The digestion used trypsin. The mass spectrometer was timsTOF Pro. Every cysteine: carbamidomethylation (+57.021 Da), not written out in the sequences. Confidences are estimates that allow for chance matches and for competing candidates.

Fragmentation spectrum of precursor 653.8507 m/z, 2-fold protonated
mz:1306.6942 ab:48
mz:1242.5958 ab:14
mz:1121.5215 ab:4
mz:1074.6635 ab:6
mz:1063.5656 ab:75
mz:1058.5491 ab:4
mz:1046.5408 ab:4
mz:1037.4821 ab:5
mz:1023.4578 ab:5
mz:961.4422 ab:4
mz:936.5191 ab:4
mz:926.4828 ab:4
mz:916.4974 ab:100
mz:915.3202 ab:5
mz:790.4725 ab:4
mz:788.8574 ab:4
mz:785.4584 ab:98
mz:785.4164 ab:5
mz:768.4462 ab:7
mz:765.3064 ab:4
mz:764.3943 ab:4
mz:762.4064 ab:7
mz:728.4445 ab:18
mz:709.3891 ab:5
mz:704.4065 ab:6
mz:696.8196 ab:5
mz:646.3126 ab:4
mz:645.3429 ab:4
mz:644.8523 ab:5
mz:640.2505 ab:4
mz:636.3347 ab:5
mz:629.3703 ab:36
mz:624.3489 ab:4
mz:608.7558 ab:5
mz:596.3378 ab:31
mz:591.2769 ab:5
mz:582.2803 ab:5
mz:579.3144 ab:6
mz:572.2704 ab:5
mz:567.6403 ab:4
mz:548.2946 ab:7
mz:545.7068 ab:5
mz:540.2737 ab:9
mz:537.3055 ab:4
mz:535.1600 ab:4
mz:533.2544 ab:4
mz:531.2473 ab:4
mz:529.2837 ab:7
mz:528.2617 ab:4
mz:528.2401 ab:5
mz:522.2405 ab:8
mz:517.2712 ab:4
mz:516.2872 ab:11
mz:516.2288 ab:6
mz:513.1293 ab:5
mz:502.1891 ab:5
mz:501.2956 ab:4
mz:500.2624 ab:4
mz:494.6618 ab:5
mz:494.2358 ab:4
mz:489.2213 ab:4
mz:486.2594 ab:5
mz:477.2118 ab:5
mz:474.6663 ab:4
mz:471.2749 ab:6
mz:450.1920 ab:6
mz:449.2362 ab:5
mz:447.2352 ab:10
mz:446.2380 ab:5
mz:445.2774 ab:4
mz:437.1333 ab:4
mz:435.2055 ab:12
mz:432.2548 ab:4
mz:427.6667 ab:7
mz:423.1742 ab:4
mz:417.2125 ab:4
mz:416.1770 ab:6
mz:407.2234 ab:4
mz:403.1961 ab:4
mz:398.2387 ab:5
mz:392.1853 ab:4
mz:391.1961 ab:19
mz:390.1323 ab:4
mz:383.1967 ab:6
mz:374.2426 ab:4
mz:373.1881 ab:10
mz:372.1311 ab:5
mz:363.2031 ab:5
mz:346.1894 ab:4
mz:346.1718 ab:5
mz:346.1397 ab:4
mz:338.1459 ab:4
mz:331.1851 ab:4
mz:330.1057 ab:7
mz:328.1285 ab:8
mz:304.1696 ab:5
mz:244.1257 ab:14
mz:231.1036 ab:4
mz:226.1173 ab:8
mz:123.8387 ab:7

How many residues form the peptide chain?
11 amino acid residues.

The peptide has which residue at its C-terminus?
That is arginine (R).

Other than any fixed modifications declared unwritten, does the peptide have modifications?
None.

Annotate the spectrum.
916.4974,y(8)
785.4584,y(7)
1063.5656,y(9)
1306.6942,parent
629.3703,y(5)
596.3378,y(10) 2+
391.1961,b(3)
728.4445,y(6)
244.1257,b(2)
435.2055,internal-FMGV
516.2872,y(4)
373.1881,b(3)-H2O
522.2405,b(4)
226.1173,b(2)-H2O
398.2387,internal-GVLQ
363.2031,a(3)
645.3429,parent-NH3 2+
1046.5408,y(9)-NH3

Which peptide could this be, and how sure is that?
DKFMGVLQNVR (confident)

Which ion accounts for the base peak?
m/z 916.4974 is labelled y(8), which refers to the last 8 residues (MGVLQNVR), charge 1+.

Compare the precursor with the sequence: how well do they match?
The calculated m/z comes out at 653.8504, for an error of +0.4 ppm.

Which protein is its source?
Thrombospondin-1 (LOC106587655, A0A1S3PVL7, Salmo salar), residues 205 to 215 (other genes whose proteins hold it: 1).